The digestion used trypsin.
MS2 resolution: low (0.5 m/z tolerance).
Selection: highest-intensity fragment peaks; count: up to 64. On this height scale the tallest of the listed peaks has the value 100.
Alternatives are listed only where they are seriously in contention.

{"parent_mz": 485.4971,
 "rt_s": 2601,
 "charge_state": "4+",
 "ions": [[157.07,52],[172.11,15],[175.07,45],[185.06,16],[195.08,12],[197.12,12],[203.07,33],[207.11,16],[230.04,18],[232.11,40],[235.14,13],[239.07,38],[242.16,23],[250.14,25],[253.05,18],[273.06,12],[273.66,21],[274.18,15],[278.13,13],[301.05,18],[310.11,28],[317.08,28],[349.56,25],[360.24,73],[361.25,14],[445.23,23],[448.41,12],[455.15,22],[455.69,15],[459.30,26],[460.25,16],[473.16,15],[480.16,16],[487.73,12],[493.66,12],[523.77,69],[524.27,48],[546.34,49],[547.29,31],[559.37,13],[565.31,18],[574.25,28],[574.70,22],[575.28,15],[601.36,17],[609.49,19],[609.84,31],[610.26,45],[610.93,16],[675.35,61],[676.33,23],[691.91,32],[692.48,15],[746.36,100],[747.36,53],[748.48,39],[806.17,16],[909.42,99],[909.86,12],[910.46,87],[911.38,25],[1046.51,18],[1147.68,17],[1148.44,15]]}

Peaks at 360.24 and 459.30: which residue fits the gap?
The spacing of 99.06 matches valine (V), whose residue mass is 99.07.

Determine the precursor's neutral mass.
Taking the proton mass 1.00728 off the m/z and then multiplying by 4 gives 1937.959 Da.

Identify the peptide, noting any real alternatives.
LKSDNYATHYAESVKGR (confidence 99%)

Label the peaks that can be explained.
746.36 y7
909.42 y8
360.24 y3
523.77 y9++
675.35 y6
747.36 y7 13C
157.07 y1-H2O
546.34 y5
610.26 y11++
175.07 y1
232.11 y2
574.25 y10++
459.30 y4
242.16 b2
676.33 y6 13C
455.15 y8++
273.66 y5++
565.31 y10-H2O++
1046.51 y9
1147.68 y10
806.17 y14++

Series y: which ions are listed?
y1, y2, y3, y4, y5, y6, y7, y8, y9, y10, y11 and y14.